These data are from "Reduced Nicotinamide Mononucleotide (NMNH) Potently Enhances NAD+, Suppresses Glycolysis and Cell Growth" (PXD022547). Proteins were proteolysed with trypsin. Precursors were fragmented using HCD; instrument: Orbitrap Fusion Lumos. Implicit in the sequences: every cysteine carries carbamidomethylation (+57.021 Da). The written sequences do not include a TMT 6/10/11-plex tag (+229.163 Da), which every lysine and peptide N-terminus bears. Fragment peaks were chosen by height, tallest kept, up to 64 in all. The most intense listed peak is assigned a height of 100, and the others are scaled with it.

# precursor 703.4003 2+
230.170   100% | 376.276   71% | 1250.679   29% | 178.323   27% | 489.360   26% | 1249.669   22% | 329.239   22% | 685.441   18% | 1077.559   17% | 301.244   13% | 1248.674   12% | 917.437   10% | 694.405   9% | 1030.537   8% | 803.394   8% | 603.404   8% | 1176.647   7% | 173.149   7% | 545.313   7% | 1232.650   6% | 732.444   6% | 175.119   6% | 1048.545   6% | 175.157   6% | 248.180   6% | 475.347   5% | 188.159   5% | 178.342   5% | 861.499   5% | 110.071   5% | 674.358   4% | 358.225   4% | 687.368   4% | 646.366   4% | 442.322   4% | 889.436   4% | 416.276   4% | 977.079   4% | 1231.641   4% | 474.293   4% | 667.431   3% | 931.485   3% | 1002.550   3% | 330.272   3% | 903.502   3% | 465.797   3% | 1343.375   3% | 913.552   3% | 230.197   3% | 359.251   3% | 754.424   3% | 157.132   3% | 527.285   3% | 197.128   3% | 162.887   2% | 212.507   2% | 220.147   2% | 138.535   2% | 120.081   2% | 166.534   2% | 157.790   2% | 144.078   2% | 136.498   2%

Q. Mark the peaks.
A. 376.276 [y1]; 489.360 [y2]; 603.404 [y3]; 732.444 [y4]; 861.499 [y5]; 1077.559 [y7]; 329.239 [b1]; 416.276 [b2]; 545.313 [b3]; 674.358 [b4]; 803.394 [b5]; 917.437 [b6]; 1030.537 [b7]; 359.251 [y1-NH3]; 301.244 [a1]; 694.405 [p-H2O²⁺]; 230.170 [intact tag]

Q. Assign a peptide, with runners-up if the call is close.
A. VSEEENLK
Certainty: high, 99%

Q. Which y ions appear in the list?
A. y1, y2, y3, y4, y5 and y7.

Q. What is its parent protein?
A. RRP15-like protein (RRP15, Q9Y3B9), residues 10 to 17.